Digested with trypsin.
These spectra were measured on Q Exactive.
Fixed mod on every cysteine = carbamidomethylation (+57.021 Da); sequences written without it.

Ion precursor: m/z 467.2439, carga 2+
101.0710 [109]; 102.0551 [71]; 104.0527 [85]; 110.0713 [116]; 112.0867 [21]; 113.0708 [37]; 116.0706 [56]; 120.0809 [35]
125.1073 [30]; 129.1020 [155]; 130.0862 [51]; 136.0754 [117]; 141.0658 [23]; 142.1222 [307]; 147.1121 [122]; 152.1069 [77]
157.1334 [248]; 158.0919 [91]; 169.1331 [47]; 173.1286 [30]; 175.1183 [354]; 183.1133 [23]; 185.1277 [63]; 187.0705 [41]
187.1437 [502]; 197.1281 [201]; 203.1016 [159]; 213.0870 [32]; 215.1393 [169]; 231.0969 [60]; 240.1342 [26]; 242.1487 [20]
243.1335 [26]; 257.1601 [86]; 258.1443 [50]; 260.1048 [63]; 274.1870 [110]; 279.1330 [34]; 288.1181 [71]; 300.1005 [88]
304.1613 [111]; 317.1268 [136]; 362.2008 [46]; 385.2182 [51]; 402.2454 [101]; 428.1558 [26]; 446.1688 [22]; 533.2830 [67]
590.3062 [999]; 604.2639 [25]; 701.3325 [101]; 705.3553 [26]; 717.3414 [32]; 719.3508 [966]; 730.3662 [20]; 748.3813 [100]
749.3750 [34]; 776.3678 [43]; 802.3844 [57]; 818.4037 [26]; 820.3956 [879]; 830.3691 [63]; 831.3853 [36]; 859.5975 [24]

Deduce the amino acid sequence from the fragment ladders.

Precursor at m/z 467.2439 and 2+, hence neutral mass 932.473 Da.

y series read C-terminus first; origin at water plus a proton (19.018):
y1 175.1183: +156.1005 = R
y2 274.1870: +99.0687 = V
y3 402.2454: +128.0584 = Q
y4 533.2830: +131.0376 = M
y5 590.3062: +57.0232 = G
y6 719.3508: +129.0446 = E
y7 820.3956: +101.0448 = T
From the last y ion up to MH+: 113.08 = L/I

The matching sequence is ITEGMQVR, which has a calculated mass of 932.475 Da. The masses do not tell L from I, so that choice is not read from the ladders.

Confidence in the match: confident
Assignments:
m/z 590.3062: y5
m/z 719.3508: y6
m/z 820.3956: y7
m/z 187.1437: a2
m/z 175.1183: y1
m/z 197.1281: b2-18
m/z 215.1393: b2
m/z 203.1016: int. TE-28
m/z 317.1268: int. GMQ
m/z 274.1870: y2
m/z 101.0710: Q immonium
m/z 402.2454: y3
m/z 701.3325: y6-18
m/z 158.0919: y1-17
m/z 257.1601: y2-17
m/z 104.0527: M immonium
m/z 288.1181: int. TEG
m/z 102.0551: E immonium
m/z 533.2830: y4
m/z 260.1048: int. MQ
m/z 231.0969: int. TE
m/z 802.3844: y7-18
m/z 385.2182: y3-17
m/z 187.0705: int. EG
m/z 213.0870: int. TE-18
m/z 446.1688: int. EGMQ
m/z 112.0867: R-17 immonium